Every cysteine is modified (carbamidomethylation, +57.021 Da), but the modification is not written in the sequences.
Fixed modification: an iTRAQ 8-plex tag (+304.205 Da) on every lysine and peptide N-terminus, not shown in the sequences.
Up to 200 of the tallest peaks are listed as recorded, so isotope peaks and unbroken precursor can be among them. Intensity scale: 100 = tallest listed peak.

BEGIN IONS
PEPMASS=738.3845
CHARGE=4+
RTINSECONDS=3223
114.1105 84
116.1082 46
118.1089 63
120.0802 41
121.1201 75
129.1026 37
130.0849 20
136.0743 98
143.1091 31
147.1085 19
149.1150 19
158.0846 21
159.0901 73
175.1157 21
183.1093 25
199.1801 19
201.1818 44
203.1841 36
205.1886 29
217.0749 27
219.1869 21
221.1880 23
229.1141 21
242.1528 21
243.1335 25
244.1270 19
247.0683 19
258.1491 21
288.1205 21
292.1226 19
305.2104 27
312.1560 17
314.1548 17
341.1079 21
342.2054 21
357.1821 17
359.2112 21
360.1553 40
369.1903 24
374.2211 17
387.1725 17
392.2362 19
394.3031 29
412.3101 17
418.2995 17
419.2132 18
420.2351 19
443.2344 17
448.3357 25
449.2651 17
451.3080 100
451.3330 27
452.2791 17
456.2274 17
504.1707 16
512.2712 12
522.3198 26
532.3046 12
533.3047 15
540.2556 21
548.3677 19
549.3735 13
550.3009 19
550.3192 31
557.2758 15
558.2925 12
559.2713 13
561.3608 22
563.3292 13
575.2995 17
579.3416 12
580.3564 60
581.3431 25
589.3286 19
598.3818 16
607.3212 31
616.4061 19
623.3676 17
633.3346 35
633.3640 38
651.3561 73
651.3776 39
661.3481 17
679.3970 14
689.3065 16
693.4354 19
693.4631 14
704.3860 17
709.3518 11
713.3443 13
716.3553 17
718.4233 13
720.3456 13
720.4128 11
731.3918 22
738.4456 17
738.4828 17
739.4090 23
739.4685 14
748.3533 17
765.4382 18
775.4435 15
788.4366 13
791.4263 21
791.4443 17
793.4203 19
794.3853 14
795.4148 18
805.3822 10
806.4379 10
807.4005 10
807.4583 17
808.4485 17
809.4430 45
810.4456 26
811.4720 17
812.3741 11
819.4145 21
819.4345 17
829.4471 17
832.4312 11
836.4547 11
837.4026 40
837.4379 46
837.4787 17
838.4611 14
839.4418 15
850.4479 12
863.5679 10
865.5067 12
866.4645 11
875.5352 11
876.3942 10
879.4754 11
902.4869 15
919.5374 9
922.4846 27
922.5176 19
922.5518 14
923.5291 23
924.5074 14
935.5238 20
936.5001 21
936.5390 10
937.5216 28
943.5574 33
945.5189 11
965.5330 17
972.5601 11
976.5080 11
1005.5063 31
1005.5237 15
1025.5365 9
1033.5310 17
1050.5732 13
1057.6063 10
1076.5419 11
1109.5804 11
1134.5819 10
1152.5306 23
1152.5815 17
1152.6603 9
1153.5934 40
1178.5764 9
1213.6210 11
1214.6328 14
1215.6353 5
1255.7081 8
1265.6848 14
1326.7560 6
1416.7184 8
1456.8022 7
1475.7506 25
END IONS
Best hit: SGTTWVSEILDMIYQGGDLEK [90%]
Modified residues: only the fixed ones; Chemical formula: C117[13C]14H208N30[15N]2O42S; Precursor mass error: -5.6 ppm; Share of listed intensity explained: 34%; Source protein: Sulfotransferase (LOC101088902, A0ABI7ZWZ8); Taxon: Felis catus; Observed mass: 2949.509 Da
Ions assigned: 451.31 (y1 +K) | 580.36 (y2 +E) | 693.44 (y3 +L) | 865.51 (y5 +GD) | 922.52 (y6 +G) | 1050.57 (y7 +Q) | 1213.62 (y8 +Y) | 607.32 (y8^2) | 392.24 (b1 +S) | 449.27 (b2 +G) | 550.32 (b3 +T) | 651.36 (b4 +T) | 837.44 (b5 +W) | 936.50 (b6 +V) | 1152.58 (b8 +SE) | 1265.68 (b9 +I) | 563.33 (y2-NH3) | 791.44 (y4-NH3) | 1033.53 (y7-NH3) | 532.30 (b3-H2O) | 819.43 (b5-H2O) | 1005.52 (b7-H2O) | 1134.58 (b8-H2O) | 1475.75 (b11-H2O) | 522.32 (a3) | 623.37 (a4) | 809.44 (a5) | 360.16 (internal LDM) | 136.07 (imm(Y)) | 159.09 (imm(W)) | 305.21 (tag ion) | 114.11 (reporter) | 116.11 (reporter) | 118.11 (reporter) | 121.12 (reporter) | 810.45 (a5 M+1) | 1214.63 (y8 M+1) | 1215.64 (y8 M+2)

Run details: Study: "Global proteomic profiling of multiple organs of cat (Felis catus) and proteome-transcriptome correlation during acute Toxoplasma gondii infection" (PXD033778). The sample material stems from Felis catus. Recorded for this sample: time: 7 days post-infection. The digesting enzyme was trypsin. MS used: TripleTOF 5600.